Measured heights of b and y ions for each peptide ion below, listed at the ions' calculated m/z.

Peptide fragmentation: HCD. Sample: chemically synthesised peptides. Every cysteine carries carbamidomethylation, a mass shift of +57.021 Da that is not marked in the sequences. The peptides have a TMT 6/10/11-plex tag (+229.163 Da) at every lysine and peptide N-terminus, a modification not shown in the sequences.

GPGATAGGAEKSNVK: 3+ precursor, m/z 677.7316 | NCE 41
BEGIN PEAKS
678.39 ... 100 (b11^2)
287.19 ... 39 (b1)
376.28 ... 34 (y1)
676.42 ... 22 (y4)
873.00 ... 21 (y14^2)
517.34 ... 19 (y5^2)
778.93 ... 15 (b13^2)
512.30 ... 14 (b4)
613.35 ... 14 (b5)
475.34 ... 12 (y2)
760.45 ... 11 (y11^2)
674.40 ... 10 (y9^2)
709.92 ... 10 (y10^2)
998.51 ... 8 (b10)
441.27 ... 7 (b3)
589.39 ... 7 (y3)
684.39 ... 7 (b6)
795.96 ... 7 (y12^2)
798.43 ... 6 (b8)
869.47 ... 6 (b9)
581.86 ... 5 (y6^2)
721.90 ... 5 (b12^2)
741.41 ... 5 (b7)
824.48 ... 5 (y13^2)
828.46 ... 5 (b14^2)
617.38 ... 4 (y7^2)
645.89 ... 4 (y8^2)
1033.68 ... 4 (y5)
1347.80 ... 4 (y9)
384.24 ... 3 (b2)
1418.84 ... 2 (y10)
END PEAKS

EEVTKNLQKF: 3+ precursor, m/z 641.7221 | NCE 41
BEGIN PEAKS
488.26 ... 100 (b2)
587.32 ... 71 (b3)
651.40 ... 58 (y3)
523.34 ... 54 (y2)
359.21 ... 50 (b1)
580.34 ... 50 (b6^2)
878.53 ... 49 (y5)
688.37 ... 39 (b4)
764.49 ... 39 (y4)
700.91 ... 35 (b8^2)
636.88 ... 27 (b7^2)
782.98 ... 19 (y9^2)
668.92 ... 18 (y7^2)
718.46 ... 18 (y8^2)
1159.67 ... 14 (b6)
618.40 ... 12 (y6^2)
1400.81 ... 12 (b8)
879.54 ... 11 (b9^2)
1272.76 ... 9 (b7)
166.09 ... 6 (y1)
END PEAKS

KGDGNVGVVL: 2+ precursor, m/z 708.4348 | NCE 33
BEGIN PEAKS
593.35 ... 100 (b8^2)
543.82 ... 62 (b7^2)
642.89 ... 51 (b9^2)
515.31 ... 14 (b6^2)
465.77 ... 8 (b5^2)
231.17 ... 7 (y2)
1185.70 ... 3 (b8)
1086.63 ... 2 (b7)
587.43 ... 1 (b1)
759.48 ... 1 (b3)
930.54 ... 1 (b5)
1029.61 ... 1 (b6)
END PEAKS

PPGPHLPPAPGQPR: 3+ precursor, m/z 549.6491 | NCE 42
BEGIN PEAKS
481.30 ... 100 (b3)
722.39 ... 37 (y7)
554.30 ... 36 (y5)
819.45 ... 28 (y8)
715.41 ... 22 (b5)
358.21 ... 17 (b5^2)
277.66 ... 16 (y5^2)
410.23 ... 12 (y8^2)
625.34 ... 12 (y6)
578.35 ... 11 (b4)
272.17 ... 6 (y2)
361.70 ... 5 (y7^2)
457.25 ... 5 (y4)
175.12 ... 4 (y1)
327.22 ... 3 (b1)
828.49 ... 2 (b6)
932.53 ... 2 (y9)
400.23 ... 1 (y3)
414.75 ... 1 (b6^2)
END PEAKS

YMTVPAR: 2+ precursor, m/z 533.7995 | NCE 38
BEGIN PEAKS
175.12 ... 100 (y1)
625.32 ... 36 (b3)
724.39 ... 34 (b4)
393.23 ... 22 (b1)
343.21 ... 20 (y3)
524.27 ... 16 (b2)
674.37 ... 14 (y6)
543.32 ... 9 (y5)
892.48 ... 7 (b6)
442.28 ... 6 (y4)
246.16 ... 2 (y2)
821.44 ... 2 (b5)
END PEAKS

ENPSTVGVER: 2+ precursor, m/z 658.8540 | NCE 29
BEGIN PEAKS
175.12 ... 100 (y1)
1142.59 ... 97 (b9)
844.45 ... 83 (y8)
958.50 ... 80 (y9)
473.26 ... 75 (b2)
359.21 ... 73 (b1)
857.46 ... 42 (b6)
914.48 ... 39 (b7)
1013.55 ... 32 (b8)
758.39 ... 28 (b5)
657.34 ... 13 (b4)
460.25 ... 12 (y4)
559.32 ... 6 (y5)
660.37 ... 5 (y6)
END PEAKS

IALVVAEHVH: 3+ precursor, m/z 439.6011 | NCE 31
BEGIN PEAKS
527.38 ... 100 (b3)
626.44 ... 60 (b4)
414.29 ... 38 (b2)
592.28 ... 33 (y5)
156.08 ... 26 (y1)
691.35 ... 19 (y6)
521.25 ... 11 (y4)
392.20 ... 10 (y3)
255.15 ... 9 (y2)
346.18 ... 8 (y6^2)
296.65 ... 6 (y5^2)
343.25 ... 6 (b1)
725.51 ... 6 (b5)
790.42 ... 2 (y7)
196.61 ... 1 (y3^2)
531.83 ... 1 (b8^2)
925.59 ... 1 (b7)
END PEAKS

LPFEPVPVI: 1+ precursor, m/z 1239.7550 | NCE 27
BEGIN PEAKS
912.54 ... 100 (b6)
716.42 ... 78 (b4)
897.51 ... 42 (y8)
343.25 ... 34 (b1)
328.22 ... 21 (y3)
524.34 ... 15 (y5)
1108.66 ... 14 (b8)
813.47 ... 12 (b5)
587.38 ... 9 (b3)
440.31 ... 3 (b2)
653.39 ... 3 (y6)
1009.59 ... 2 (b7)
END PEAKS

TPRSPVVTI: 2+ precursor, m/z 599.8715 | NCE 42
BEGIN PEAKS
233.15 ... 100 (y2)
434.27 ... 94 (b6^2)
331.22 ... 78 (b1)
868.53 ... 76 (y8)
483.80 ... 73 (b7^2)
867.52 ... 43 (b6)
534.32 ... 39 (b8^2)
132.10 ... 30 (y1)
336.21 ... 27 (b4^2)
434.77 ... 25 (y8^2)
384.73 ... 16 (b5^2)
966.59 ... 15 (b7)
584.37 ... 12 (b3)
332.22 ... 10 (y3)
528.34 ... 10 (y5)
768.46 ... 6 (b5)
END PEAKS

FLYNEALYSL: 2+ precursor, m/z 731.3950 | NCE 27
BEGIN PEAKS
967.51 ... 100 (b6)
1080.59 ... 99 (b7)
219.13 ... 42 (y2)
896.47 ... 30 (b5)
382.20 ... 20 (y3)
1243.66 ... 14 (b8)
767.43 ... 12 (b4)
653.39 ... 10 (b3)
132.10 ... 5 (y1)
490.32 ... 5 (b2)
377.24 ... 2 (b1)
495.28 ... 2 (y4)
END PEAKS

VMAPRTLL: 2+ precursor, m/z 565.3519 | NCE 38
BEGIN PEAKS
531.32 ... 100 (b3)
801.47 ... 60 (y7)
329.24 ... 45 (b1)
392.74 ... 42 (b5^2)
460.28 ... 36 (b2)
599.39 ... 23 (y5)
499.80 ... 19 (b7^2)
443.26 ... 18 (b6^2)
670.42 ... 15 (y6)
245.19 ... 13 (y2)
132.10 ... 11 (y1)
END PEAKS

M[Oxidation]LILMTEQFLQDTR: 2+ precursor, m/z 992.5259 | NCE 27
BEGIN PEAKS
276.17 ... 100 (y2)
603.37 ... 24 (b3)
716.46 ... 22 (b4)
377.21 ... 17 (b1)
1381.68 ... 17 (y11)
1268.59 ... 15 (y10)
490.29 ... 13 (b2)
1137.55 ... 12 (y9)
907.46 ... 11 (y7)
847.50 ... 10 (b5)
175.12 ... 9 (y1)
779.40 ... 9 (y6)
1708.89 ... 9 (b12)
391.19 ... 7 (y3)
1036.51 ... 6 (y8)
1077.59 ... 6 (b7)
1465.80 ... 6 (b10)
1494.76 ... 6 (y12)
1607.85 ... 6 (y13)
519.25 ... 5 (y4)
632.34 ... 5 (y5)
1352.72 ... 4 (b9)
END PEAKS

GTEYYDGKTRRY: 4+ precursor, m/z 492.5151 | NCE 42
BEGIN PEAKS
517.28 ... 100 (b3)
337.21 ... 37 (y6^3)
388.24 ... 37 (b2)
680.35 ... 31 (b4)
958.44 ... 21 (b6)
287.19 ... 12 (b1)
505.31 ... 12 (y6^2)
429.91 ... 5 (y8^3)
543.96 ... 5 (b10^3)
562.82 ... 5 (y7^2)
644.35 ... 5 (y8^2)
338.18 ... 4 (y2)
375.55 ... 4 (y7^3)
725.89 ... 4 (y9^2)
484.26 ... 3 (y9^3)
843.41 ... 3 (b5)
182.08 ... 2 (y1)
END PEAKS

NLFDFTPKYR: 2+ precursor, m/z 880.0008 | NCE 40
BEGIN PEAKS
344.21 ... 100 (b1)
1040.61 ... 66 (y6)
719.39 ... 62 (b4)
457.30 ... 36 (b2)
175.12 ... 29 (y1)
792.49 ... 28 (y4)
866.46 ... 21 (b5)
1302.70 ... 18 (y8)
1155.64 ... 17 (y7)
604.37 ... 15 (b3)
967.51 ... 12 (b6)
893.54 ... 9 (y5)
1584.88 ... 9 (b9)
1415.79 ... 8 (y9)
338.18 ... 6 (y2)
520.81 ... 5 (y6^2)
711.41 ... 3 (b8^2)
END PEAKS